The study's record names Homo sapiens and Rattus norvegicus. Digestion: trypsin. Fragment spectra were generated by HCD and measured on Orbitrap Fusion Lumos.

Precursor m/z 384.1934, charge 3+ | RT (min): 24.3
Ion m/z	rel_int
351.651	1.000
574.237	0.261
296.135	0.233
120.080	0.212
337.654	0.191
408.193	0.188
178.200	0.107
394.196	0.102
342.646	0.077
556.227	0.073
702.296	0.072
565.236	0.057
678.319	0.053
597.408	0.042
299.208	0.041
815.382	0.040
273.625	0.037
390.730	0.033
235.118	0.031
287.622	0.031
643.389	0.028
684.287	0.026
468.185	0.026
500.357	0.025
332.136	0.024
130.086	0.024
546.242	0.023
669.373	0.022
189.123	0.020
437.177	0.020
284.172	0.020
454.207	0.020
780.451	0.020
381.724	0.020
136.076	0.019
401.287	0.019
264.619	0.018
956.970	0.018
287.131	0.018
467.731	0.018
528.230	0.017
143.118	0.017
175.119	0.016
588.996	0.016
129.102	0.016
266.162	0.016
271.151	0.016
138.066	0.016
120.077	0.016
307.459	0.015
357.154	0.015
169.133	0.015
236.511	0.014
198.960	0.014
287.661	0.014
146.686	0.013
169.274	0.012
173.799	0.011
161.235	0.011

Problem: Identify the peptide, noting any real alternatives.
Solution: HPDSHQLFIG
Chance of being right: 99%
Also possible: n/a

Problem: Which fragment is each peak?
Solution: 120.080 [imm(F)], 189.123 [y2], 235.118 [b2], 287.622 [b5^2+], 332.136 [b3-H2O], 342.646 [b6-H2O^2+], 351.651 [b6^2+], 408.193 [b7^2+], 437.177 [b4], 468.185 [internal DSHQ], 546.242 [a5], 556.227 [b5-H2O], 565.236 [internal PDSHQ], 574.237 [b5], 678.319 [internal PDSHQL], 684.287 [b6-H2O], 702.296 [b6], 815.382 [b7]

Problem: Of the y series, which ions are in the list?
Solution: y2.